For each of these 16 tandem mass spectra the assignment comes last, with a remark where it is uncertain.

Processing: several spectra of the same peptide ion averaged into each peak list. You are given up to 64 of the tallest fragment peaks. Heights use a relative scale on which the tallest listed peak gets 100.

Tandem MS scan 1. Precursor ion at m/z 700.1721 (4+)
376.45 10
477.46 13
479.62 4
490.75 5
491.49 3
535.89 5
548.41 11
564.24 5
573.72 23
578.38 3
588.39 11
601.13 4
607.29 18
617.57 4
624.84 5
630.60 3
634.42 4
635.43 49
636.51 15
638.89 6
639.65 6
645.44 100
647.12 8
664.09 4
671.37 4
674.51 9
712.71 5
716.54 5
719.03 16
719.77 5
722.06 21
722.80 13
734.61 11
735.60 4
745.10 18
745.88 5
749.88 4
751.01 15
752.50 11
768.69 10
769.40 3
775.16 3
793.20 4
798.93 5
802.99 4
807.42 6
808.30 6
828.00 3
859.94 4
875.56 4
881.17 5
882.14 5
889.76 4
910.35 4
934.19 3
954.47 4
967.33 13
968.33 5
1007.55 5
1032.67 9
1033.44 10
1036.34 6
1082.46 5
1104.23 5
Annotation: y1 at 376.45 | y2 at 477.46 | y3 at 548.41 | y4 at 635.43 | y5 at 734.61 | b6++ at 719.03 | b11++ at 967.33 | b11+++ at 645.44 | b12++ at 1032.67 | b13+++ at 722.06 | b14+++ at 751.01 | y4 13C at 636.51 | y5 13C at 735.60
First choice: [+229.1629]-K[+229.1629]YTEVK[+229.1629]PALTNMVSATK[+229.1629] (confidence 0.99)

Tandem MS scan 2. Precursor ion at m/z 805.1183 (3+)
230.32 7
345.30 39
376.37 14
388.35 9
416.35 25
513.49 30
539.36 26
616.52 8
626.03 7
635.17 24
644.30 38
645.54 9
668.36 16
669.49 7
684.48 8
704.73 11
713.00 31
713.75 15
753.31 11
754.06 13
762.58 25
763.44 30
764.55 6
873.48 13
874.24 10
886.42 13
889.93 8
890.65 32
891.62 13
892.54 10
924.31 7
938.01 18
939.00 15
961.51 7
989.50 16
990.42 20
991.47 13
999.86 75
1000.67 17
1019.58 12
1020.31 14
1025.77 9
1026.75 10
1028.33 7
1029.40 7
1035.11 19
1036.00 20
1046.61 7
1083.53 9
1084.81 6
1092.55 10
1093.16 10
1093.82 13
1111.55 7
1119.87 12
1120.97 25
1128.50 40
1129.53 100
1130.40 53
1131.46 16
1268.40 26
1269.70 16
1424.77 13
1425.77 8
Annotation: y1 at 376.37 | y2 at 539.36 | y3 at 668.36 | y4 at 1025.77 | y6++ at 635.17 | y7++ at 684.48 | y8 at 1424.77 | y8++ at 713.00 | y9++ at 762.58 | y13++ at 999.86 | y14++ at 1035.11 | b1 at 345.30 | b2 at 416.35 | b4 at 644.30 | b6 at 890.65 | b7 at 989.50 | b8 at 1046.61 | b12++ at 873.48 | b13++ at 938.01 | b14++ at 1019.58 | a2 at 388.35 | a5 at 763.44 | y4++ or b3 at 513.49 | y3 13C at 669.49 | b6 13C at 891.62 | y8 13C at 1425.77
First choice: [+229.1629]-DAPMFVVGVNEK[+229.1629]EYK[+229.1629] (confidence 0.99)

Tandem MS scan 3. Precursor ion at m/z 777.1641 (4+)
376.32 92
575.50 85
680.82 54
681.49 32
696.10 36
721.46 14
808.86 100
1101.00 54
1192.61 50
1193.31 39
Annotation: y1 at 376.32 | y3 at 575.50 | y11++ at 696.10 | b11++ at 680.82 | b14++ at 808.86 | b20++ at 1101.00 | b22++ at 1192.61
First choice: [+229.1629]-DANFYGGHGIVGAQVPLGC[+57.0215]GLAFAQK[+229.1629] (confidence 0.90)

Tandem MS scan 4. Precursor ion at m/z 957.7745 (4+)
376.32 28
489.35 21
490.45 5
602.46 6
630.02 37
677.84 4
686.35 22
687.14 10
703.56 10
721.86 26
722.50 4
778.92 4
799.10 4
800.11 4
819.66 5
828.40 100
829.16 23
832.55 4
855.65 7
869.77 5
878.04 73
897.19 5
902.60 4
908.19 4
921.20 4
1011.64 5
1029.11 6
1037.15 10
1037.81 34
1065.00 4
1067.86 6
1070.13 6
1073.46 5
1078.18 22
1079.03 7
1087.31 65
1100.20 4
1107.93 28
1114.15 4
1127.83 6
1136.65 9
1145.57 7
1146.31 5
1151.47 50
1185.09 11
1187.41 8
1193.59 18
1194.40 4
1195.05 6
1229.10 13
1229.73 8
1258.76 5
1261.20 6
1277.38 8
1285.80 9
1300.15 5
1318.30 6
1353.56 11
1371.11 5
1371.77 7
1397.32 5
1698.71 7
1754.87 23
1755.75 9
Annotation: y1 at 376.32 | y2 at 489.35 | y3 at 602.46 | y4 at 703.56 | y9 at 1193.59 | y19++ at 1037.81 | y20++ at 1087.31 | y21++ at 1136.65 | y23++ at 1229.10 | y24++ at 1285.80 | b7 at 1073.46 | b8 at 1187.41 | b9 at 1258.76 | b9++ at 630.02 | b10 at 1371.77 | b11++ at 721.86 | b13++ at 828.40 | b14 at 1754.87 | b14++ at 878.04 | b17++ at 1011.64 | b24++ at 1318.30 | b26++ at 1397.32 | y20-H2O++ at 1078.18 | y21-H2O++ at 1127.83 | b10++ or y4-NH3 at 686.35 | y22-H2O++ or y22-NH3++ at 1185.09 | b10-H2O or b25++ at 1353.56 | y2 13C at 490.45 | y9 13C at 1194.40 | b14 13C at 1755.75
First choice: [+229.1629]-NLSQQC[+57.0215]LNALANVVPGLIGGSADLASSNMTLLK[+229.1629] (confidence 0.90)

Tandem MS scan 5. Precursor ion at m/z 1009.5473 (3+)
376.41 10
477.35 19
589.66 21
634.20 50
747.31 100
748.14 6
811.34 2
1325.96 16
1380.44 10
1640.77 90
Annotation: y1 at 376.41 | y2 at 477.35 | b3 at 634.20 | b10 at 1380.44 | b11++ at 747.31 | b12 at 1640.77 | b22++ at 1325.96 | b8-H2O++ at 589.66
First choice: [+229.1629]-LYQM[+15.9949]QETGALLFPAINVNDSVTK[+229.1629] (confidence 0.60)

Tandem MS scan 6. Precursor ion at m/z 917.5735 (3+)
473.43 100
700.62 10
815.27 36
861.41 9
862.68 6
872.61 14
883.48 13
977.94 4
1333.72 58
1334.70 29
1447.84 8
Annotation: y2 at 473.43 | y10 at 1333.72 | b7 at 883.48 | b15++ at 815.27 | b13-H2O++ at 700.62 | b16-H2O++ at 862.68 | y10 13C at 1334.70
First choice: [+229.1629]-LLGGVTIAHGGVLPNINPVLLPK[+229.1629] (confidence 0.60)

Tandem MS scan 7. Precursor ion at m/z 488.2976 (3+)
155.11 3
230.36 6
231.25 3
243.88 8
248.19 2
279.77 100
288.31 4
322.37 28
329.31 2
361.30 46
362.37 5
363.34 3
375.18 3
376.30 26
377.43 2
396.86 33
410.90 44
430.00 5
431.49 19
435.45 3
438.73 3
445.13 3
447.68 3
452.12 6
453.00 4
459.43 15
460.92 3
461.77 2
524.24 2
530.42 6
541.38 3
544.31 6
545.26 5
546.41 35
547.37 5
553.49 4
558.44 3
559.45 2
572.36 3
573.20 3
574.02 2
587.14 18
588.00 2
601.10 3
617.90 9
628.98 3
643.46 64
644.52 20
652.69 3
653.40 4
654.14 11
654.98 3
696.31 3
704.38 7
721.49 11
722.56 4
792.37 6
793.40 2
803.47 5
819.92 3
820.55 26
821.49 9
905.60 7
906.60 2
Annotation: y1 at 376.30 | y3 at 546.41 | y4 at 643.46 | y4++ at 322.37 | y6 at 905.60 | b3 at 558.44 | b3++ at 279.77 | b4 at 721.49 | b4++ at 361.30 | b5 at 820.55 | b5++ at 410.90 | b6++ at 459.43 | b8++ at 544.31 | b5-NH3 at 803.47 | y1 13C at 377.43 | y3 13C at 547.37 | y4 13C at 644.52 | b4 13C at 722.56 | b5 13C at 821.49 | y6 13C at 906.60
First choice: [+229.1629]-RGDYVPGLK[+229.1629] (confidence 0.99)

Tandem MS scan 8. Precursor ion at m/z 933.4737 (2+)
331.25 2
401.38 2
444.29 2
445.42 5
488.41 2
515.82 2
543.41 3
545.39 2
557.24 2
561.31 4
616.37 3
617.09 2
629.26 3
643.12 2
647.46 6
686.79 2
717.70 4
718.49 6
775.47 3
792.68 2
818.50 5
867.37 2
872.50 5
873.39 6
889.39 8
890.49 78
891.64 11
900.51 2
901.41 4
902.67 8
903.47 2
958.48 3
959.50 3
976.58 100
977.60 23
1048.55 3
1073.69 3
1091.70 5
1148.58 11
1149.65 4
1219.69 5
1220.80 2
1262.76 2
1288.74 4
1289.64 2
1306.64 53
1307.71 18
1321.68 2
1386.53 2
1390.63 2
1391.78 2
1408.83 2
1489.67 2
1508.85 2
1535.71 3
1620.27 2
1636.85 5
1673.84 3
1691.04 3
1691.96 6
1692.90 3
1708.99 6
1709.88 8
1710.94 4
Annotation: y5 at 545.39 | y6 at 616.37 | y7 at 717.70 | y8 at 818.50 | y10 at 976.58 | y11 at 1091.70 | y12 at 1148.58 | y13 at 1219.69 | y14 at 1306.64 | y16 at 1535.71 | b1 at 331.25 | b2 at 445.42 | b4 at 647.46 | b5 at 718.49 | b6 at 775.47 | b7 at 890.49 | b9 at 1048.55 | b12 at 1321.68 | b13 at 1408.83 | b16 at 1691.96 | y9-NH3 at 902.67 | y10-H2O at 958.48 | y11-H2O at 1073.69 | y14-H2O at 1288.74 | b3-NH3 at 543.41 | b4-H2O at 629.26 | b7-H2O at 872.50 | b7-NH3 at 873.39 | b13-H2O at 1390.63 | b14-H2O at 1489.67 | b16-H2O at 1673.84 | b7 13C at 891.64 | y9-NH3 13C at 903.47 | y10 13C at 977.60 | y13 13C at 1220.80 | y14 13C at 1307.71 | b16 13C at 1692.90
First choice: [+229.1629]-TNDSAGDGTTTASVLAR (confidence 0.99)

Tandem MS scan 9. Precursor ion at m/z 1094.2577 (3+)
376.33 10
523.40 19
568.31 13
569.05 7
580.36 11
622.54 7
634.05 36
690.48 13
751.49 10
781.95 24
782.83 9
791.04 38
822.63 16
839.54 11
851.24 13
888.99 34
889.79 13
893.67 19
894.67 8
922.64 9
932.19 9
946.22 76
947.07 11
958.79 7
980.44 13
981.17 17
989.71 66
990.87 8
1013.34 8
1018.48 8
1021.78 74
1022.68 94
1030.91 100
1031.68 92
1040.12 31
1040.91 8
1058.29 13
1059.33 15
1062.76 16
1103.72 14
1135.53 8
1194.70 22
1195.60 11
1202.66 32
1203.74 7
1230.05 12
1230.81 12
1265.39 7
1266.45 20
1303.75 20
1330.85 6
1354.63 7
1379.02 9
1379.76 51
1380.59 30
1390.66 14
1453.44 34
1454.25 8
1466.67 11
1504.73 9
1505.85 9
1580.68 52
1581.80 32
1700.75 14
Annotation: y1 at 376.33 | y2 at 523.40 | y3 at 622.54 | y4 at 751.49 | y5 at 822.63 | y6 at 893.67 | y8 at 1103.72 | y9 at 1202.66 | y10 at 1303.75 | y11 at 1390.66 | y12 at 1504.73 | y14++ at 851.24 | b6 at 922.64 | b7 at 1021.78 | b8 at 1135.53 | b8++ at 568.31 | b9++ at 634.05 | b10++ at 690.48 | b11 at 1466.67 | b12 at 1580.68 | b12++ at 791.04 | b13++ at 839.54 | b14++ at 888.99 | b15++ at 946.22 | b16++ at 989.71 | b17++ at 1040.12 | b20++ at 1194.70 | b21++ at 1230.05 | b25++ at 1453.44 | b16-H2O++ at 980.44 | b10 or b24++ at 1379.76 | y6 13C at 894.67 | y9 13C at 1203.74 | y12 13C at 1505.85 | b12 13C at 1581.80
First choice: [+229.1629]-HC[+57.0215]PNALVNMISNPVNSTVPIAAEVFK[+229.1629] (confidence 0.99)

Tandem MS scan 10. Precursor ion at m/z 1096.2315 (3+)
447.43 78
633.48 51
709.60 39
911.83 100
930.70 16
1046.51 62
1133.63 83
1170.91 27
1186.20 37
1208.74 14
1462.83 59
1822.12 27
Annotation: y2 at 447.43 | y3 at 633.48 | y8 at 1046.51 | y9 at 1133.63 | y19++ at 1170.91 | b14 at 1822.12 | b14++ at 911.83
First choice: [+229.1629]-TGPYGQIFRPDNFVFGQSGAGNNWAK[+229.1629] (confidence 0.60)

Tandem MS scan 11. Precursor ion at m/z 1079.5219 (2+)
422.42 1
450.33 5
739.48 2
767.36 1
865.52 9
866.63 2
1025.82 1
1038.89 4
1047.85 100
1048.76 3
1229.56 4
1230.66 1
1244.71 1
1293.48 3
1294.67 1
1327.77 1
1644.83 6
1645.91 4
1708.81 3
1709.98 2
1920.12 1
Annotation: y7 at 865.52 | y14 at 1708.81 | b2 at 450.33 | b5 at 767.36 | b9 at 1293.48 | a2 at 422.42 | y7 13C at 866.63 | b9 13C at 1294.67 | y14 13C at 1709.98
First choice: [+229.1629]-GYPGYM[+15.9949]YTDLATIYER (confidence 0.90)

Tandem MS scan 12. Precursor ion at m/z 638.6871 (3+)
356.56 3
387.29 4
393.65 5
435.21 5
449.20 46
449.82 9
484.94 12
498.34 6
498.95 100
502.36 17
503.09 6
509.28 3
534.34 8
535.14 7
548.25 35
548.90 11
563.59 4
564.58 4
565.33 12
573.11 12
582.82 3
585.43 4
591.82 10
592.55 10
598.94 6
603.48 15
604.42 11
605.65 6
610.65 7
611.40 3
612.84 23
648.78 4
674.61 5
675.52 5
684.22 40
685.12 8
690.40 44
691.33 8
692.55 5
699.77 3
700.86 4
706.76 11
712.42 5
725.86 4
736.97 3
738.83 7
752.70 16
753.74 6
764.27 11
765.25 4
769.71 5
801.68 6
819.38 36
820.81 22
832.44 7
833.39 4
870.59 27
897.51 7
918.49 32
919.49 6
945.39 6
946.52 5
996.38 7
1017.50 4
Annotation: y3 at 387.29 | y4 at 502.36 | y6 at 690.40 | y7 at 819.38 | y8 at 918.49 | y9 at 1017.50 | y9++ at 509.28 | y12++ at 675.52 | b3 at 565.33 | b4 at 712.42 | b6 at 897.51 | b6++ at 449.20 | b7++ at 498.95 | b8++ at 548.25 | b9++ at 612.84 | b11++ at 706.76 | b12++ at 764.27 | b13++ at 820.81 | b14++ at 870.59 | y6 13C at 691.33 | y8 13C at 919.49
First choice: [+229.1629]-HVVFGQVVEGMDIVR (confidence 0.99)

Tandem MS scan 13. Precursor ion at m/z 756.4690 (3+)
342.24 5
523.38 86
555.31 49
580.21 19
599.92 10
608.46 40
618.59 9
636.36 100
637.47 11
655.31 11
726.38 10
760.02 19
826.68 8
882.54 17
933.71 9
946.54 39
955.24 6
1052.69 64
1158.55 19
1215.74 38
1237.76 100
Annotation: y2 at 523.38 | y3 at 636.36 | y6 at 933.71 | y8 at 1158.55 | y8++ at 580.21 | y9 at 1215.74 | b5++ at 342.24 | b8 at 882.54 | b10 at 1052.69 | b11++ at 555.31 | b12 at 1237.76 | b15++ at 760.02 | b18++ at 946.54 | y9++ or b4-H2O at 608.46 | y3 13C at 637.47
First choice: [+229.1629]-VAILGAAGGIGQPLALLM[+15.9949]K[+229.1629] (confidence 0.90)

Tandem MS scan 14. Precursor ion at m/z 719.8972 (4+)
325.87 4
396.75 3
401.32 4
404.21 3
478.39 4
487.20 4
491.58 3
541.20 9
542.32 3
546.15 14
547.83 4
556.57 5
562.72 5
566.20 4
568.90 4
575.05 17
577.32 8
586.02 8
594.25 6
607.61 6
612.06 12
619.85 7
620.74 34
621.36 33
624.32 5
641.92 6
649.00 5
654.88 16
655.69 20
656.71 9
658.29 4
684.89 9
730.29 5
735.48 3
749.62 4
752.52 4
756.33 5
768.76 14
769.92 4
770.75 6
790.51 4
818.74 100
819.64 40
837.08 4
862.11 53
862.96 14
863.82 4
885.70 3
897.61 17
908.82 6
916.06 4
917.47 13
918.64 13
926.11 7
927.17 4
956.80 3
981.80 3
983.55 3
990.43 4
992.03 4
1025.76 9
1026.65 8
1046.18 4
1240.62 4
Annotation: y9++ at 620.74 | y13+++ at 546.15 | y14++ at 862.11 | y14+++ at 575.05 | y15++ at 926.11 | b4 at 655.69 | b5 at 768.76 | b6 at 897.61 | b9++ at 621.36 | y5 or y13++ at 818.74 | y15-H2O++ or y15-NH3++ at 917.47 | b4 13C at 656.71 | b5 13C at 769.92
First choice: [+229.1629]-VLVNIEQ[+0.9840]QSPDIAQGVHGHFTK[+229.1629] (confidence 0.60); or [+229.1629]-VLVNIEQQSPDIAQ[+0.9840]GVHGHFTK[+229.1629] (confidence 0.20); or [+229.1629]-VLVNIEQQ[+0.9840]SPDIAQGVHGHFTK[+229.1629] (confidence 0.15)
The doubt is over which residue is modified.

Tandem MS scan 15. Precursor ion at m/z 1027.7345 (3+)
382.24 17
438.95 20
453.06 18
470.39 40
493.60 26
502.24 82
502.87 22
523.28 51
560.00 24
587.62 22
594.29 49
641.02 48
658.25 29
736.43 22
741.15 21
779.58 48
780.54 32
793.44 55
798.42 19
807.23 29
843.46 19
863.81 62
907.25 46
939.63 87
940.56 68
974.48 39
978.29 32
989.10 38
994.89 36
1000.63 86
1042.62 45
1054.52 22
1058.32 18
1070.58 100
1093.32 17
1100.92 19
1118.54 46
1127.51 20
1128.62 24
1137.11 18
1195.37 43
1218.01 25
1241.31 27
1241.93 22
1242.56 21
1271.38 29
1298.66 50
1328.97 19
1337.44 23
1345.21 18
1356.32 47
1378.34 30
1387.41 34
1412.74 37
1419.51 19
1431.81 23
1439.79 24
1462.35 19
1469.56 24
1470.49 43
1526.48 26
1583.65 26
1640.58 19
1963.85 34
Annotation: y8 at 843.46 | y9++ at 502.24 | y10 at 1118.54 | y10++ at 560.00 | y15++ at 807.23 | y17++ at 863.81 | y21++ at 978.29 | b5 at 736.43 | b6 at 793.44 | b9 at 1070.58 | b10 at 1127.51 | b13 at 1298.66 | b15 at 1412.74 | b16 at 1469.56 | b18 at 1583.65 | b21 at 1963.85 | b28++ at 1345.21
First choice: [+229.1629]-DC[+57.0215]SSGGGGYGGGGGGGGGGC[+57.0215]YN[+0.9840]C[+57.0215]GQAGHM[+15.9949]AR (confidence 0.90); or [+229.1629]-DC[+57.0215]SSGGGGYGGGGGGGGGGC[+57.0215]YNC[+57.0215]GQ[+0.9840]AGHM[+15.9949]AR (confidence 0.10)
The doubt is over which residue is modified.

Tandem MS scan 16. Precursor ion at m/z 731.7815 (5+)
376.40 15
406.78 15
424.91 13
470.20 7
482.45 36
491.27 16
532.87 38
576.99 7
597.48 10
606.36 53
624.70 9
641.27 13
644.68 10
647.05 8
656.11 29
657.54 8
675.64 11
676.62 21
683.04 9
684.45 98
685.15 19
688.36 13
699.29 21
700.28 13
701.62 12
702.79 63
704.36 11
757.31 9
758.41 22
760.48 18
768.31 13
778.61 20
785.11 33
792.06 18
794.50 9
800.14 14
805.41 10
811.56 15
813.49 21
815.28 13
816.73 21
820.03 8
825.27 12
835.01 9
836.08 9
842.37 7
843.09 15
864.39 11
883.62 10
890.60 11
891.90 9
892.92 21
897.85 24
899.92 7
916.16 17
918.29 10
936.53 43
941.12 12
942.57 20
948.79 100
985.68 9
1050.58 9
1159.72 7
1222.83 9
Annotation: y1 at 376.40 | y2 at 491.27 | y3++ at 424.91 | y4++ at 482.45 | y5++ at 532.87 | y6++ at 606.36 | y7++ at 656.11 | y8++ at 684.45 | y10++ at 778.61 | y11++ at 843.09 | y14+++ at 683.04 | y22+++ at 948.79 | b4 at 699.29 | b8++ at 576.99 | b13++ at 805.41 | b15++ at 936.53 | b17++ at 1050.58 | b21++ at 1222.83 | y7-H2O++ at 647.05 | b5-H2O at 794.50
First choice: [+229.1629]-NPEEIPWGEAGAEYVVESTGVFTDK[+229.1629]DK[+229.1629] (confidence 0.99)

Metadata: The sample derives from Zea mays. Tandem mass spectra were obtained by CID. Fragment masses are of low resolution, good to about 0.5 m/z.